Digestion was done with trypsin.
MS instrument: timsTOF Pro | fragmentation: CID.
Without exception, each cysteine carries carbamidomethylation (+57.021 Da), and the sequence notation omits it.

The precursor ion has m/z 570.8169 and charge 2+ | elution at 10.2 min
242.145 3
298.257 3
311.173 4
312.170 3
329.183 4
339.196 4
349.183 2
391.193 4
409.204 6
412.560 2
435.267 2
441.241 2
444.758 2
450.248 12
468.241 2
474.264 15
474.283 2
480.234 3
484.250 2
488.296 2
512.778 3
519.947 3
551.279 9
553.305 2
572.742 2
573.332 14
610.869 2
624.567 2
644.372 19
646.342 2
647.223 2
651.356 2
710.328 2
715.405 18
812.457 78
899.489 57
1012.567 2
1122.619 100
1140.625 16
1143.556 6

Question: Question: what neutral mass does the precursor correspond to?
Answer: 1139.619 Da, i.e. (m/z − 1.00728) × 2.

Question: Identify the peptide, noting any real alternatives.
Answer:
1. QLSPAAVEIGR (99%)

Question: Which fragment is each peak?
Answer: y(4) at 474.264 | y(5) at 573.332 | y(6) at 644.372 | y(7) at 715.405 | y(8) at 812.457 | y(9) at 899.489 | y(9)^2 at 450.248 | y(10) at 1012.567 | b(3) at 329.183 | y(9)-H2O^2 at 441.241 | b(3)-H2O at 311.173 | b(4)-NH3 at 409.204 | b(6)-NH3 at 551.279 | precursor at 1140.625 | int PAAVE at 468.241

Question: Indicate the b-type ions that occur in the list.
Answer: b3.